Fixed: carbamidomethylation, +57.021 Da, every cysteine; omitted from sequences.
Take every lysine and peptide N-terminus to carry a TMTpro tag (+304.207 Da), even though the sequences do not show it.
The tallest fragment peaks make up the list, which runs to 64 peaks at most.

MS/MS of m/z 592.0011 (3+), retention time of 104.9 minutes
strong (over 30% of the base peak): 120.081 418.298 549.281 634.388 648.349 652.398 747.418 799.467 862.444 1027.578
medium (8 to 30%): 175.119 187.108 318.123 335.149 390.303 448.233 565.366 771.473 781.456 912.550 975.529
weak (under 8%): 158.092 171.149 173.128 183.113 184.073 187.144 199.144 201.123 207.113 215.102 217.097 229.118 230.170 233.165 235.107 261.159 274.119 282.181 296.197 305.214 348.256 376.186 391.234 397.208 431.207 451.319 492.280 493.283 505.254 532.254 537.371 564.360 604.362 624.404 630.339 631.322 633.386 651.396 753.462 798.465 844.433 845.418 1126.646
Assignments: y1+ +R = 175.119; y2+ +C = 335.149; y3+ +L = 448.233; y4+ +T = 549.281; y5+ +V = 648.349; y6+ +V = 747.418; y7+ +D = 862.444; y8+ +L = 975.529; b1+ +I = 418.298; b2+ +F = 565.366; b3+ +S = 652.398; b4+ +F = 799.467; b5+ +L = 912.550; b6+ +D = 1027.578; b7+ +V = 1126.646; y1-NH3+ = 158.092; y2-NH3+ = 318.123; y3-NH3+ = 431.207; y4-NH3+ = 532.254; y5-H2O+ = 630.339; y5-NH3+ = 631.322; y7-H2O+ = 844.433; y7-NH3+ = 845.418; b3-H2O+ = 634.388; b4-H2O+ = 781.456; a1+ = 390.303; a2+ = 537.371; a3+ = 624.404; a4+ = 771.473; internal VV-CO = 171.149; internal VT-CO = 173.128; internal VT-H2O = 183.113; internal DV-CO = 187.108; internal VV = 199.144; internal VT = 201.123; internal FS-CO = 207.113; internal DV = 215.102; internal FS-H2O = 217.097; internal LD = 229.118; internal FL-CO = 233.165; internal FS = 235.107; internal FL = 261.159; internal FLD = 376.186; F immonium = 120.081; tag ion = 305.214
Top candidate: IFSFLDVVTLCR (confidence 99%)
Modified residues: only the fixed ones
Calculated monoisotopic mass: 1772.9820 Da
Error: -0.3 ppm
Intensity explained: 94%
Bonds covered: 11 of 11
Protein: F-box/LRR-repeat protein 20 (Fbxl20, Q9QZH7)
Protein positions: 36-47
Organism: Rattus norvegicus
Neutral mass: 1772.981 Da

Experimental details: Taxon: Rattus norvegicus. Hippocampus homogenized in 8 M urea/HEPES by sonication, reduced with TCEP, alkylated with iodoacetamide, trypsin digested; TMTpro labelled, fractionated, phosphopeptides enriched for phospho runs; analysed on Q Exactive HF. Sample conditions: material: hippocampus; time: aged (70 weeks old at start); tmt mix: ethanol gavage and water gavage rats; fraction: 17. Digestion protease: trypsin. Instrument: Q Exactive HF.